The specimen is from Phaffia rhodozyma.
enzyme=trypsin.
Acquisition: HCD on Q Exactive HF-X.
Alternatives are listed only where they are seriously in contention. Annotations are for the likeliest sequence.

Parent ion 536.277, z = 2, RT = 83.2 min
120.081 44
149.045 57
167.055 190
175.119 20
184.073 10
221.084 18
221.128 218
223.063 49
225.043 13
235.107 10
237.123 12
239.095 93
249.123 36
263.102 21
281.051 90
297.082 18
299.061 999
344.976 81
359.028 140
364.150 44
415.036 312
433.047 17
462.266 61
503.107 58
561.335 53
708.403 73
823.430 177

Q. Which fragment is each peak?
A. y1 +R (175.119) | y4 +SSL (462.266) | y5 +V (561.335) | y6 +F (708.403) | y7 +D (823.430) | b2 +TF (249.123) | b3 +D (364.150) | a2 (221.128) | immonium F (120.081)

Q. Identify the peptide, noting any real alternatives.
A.
1. TFDFVSSLR: very strong

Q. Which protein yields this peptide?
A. Cation-transporting ATPase (A0A0F7SWM8), residues 1000 to 1008.